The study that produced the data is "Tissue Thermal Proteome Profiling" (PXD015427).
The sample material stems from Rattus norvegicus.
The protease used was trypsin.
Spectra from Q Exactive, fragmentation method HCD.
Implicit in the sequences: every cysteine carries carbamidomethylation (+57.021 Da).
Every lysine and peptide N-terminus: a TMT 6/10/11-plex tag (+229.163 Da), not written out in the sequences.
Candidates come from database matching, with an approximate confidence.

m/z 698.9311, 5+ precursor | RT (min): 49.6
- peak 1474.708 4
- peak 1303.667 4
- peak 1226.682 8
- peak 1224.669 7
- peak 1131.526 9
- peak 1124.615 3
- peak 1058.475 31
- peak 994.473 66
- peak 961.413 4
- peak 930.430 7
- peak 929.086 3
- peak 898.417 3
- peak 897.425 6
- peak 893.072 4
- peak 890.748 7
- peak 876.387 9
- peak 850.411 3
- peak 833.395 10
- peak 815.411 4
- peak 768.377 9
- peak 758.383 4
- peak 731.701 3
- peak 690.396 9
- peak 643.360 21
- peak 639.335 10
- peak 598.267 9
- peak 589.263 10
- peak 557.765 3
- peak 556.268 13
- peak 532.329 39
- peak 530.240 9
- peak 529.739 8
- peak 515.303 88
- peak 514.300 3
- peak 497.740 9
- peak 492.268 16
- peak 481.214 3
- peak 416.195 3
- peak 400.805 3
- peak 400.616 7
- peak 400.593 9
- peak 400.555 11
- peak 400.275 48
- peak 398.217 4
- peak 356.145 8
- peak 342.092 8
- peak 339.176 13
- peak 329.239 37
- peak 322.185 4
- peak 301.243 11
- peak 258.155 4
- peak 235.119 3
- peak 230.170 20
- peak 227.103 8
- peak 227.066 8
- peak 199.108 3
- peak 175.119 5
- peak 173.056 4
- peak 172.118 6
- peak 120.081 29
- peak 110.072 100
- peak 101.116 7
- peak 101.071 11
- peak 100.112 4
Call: VADQDGDSM[Oxidation]ATREELTAFLHPEEFPHM[Oxidation]R, probable
Chemical formula: C146[13C]4H229N40[15N]O51S2
Explained intensity: 76%
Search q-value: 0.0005
Measured neutral mass: 3489.619 Da
Order taken from the database: S8-L19, P25-M27
Interpreted peaks:
- peak 1474.708 4 (unknown)
- peak 1303.667 4 (unknown)
- peak 1226.682 8 (unknown)
- peak 1224.669 7 (unknown)
- peak 1131.526 9 (y9-CH4SO)
- peak 1124.615 3 (unknown)
- peak 1058.475 31 (y8)
- peak 994.473 66 (y8-CH4SO)
- peak 961.413 4 (y7)
- peak 930.430 7 (b7)
- peak 929.086 3 (unknown)
- peak 898.417 3 (unknown)
- peak 897.425 6 (y7-CH4SO)
- peak 893.072 4 (unknown)
- peak 890.748 7 (unknown)
- peak 876.387 9 (unknown)
- peak 850.411 3 (unknown)
- peak 833.395 10 (unknown)
- peak 815.411 4 (b6)
- peak 768.377 9 (y6-CH4SO)
- peak 758.383 4 (b5)
- peak 731.701 3 (unknown)
- peak 690.396 9 (unknown)
- peak 643.360 21 (b4)
- peak 639.335 10 (y5-CH4SO)
- peak 598.267 9 (y9²⁺)
- peak 589.263 10 (y9-H2O²⁺)
- peak 557.765 3 (unknown)
- peak 556.268 13 (y4)
- peak 532.329 39 (unknown)
- peak 530.240 9 (y8²⁺ M+1)
- peak 529.739 8 (y8²⁺)
- peak 515.303 88 (b3)
- peak 514.300 3 (unknown)
- peak 497.740 9 (y8-CH4SO²⁺)
- peak 492.268 16 (y4-CH4SO)
- peak 481.214 3 (y7²⁺)
- peak 416.195 3 (unknown)
- peak 400.805 3 (unknown)
- peak 400.616 7 (unknown)
- peak 400.593 9 (unknown)
- peak 400.555 11 (unknown)
- peak 400.275 48 (b2)
- peak 398.217 4 (internal FLH)
- peak 356.145 8 (internal PEE)
- peak 342.092 8 (unknown)
- peak 339.176 13 (unknown)
- peak 329.239 37 (b1)
- peak 322.185 4 (unknown)
- peak 301.243 11 (a1)
- peak 258.155 4 (y2-CH4SO)
- peak 235.119 3 (y5³⁺)
- peak 230.170 20 (cleaved tag)
- peak 227.103 8 (internal PE)
- peak 227.066 8 (unknown)
- peak 199.108 3 (internal PE-CO)
- peak 175.119 5 (y1)
- peak 173.056 4 (internal DG)
- peak 172.118 6 (unknown)
- peak 120.081 29 (imm(F))
- peak 110.072 100 (imm(H))
- peak 101.116 7 (unknown)
- peak 101.071 11 (imm(Q))
- peak 100.112 4 (unknown)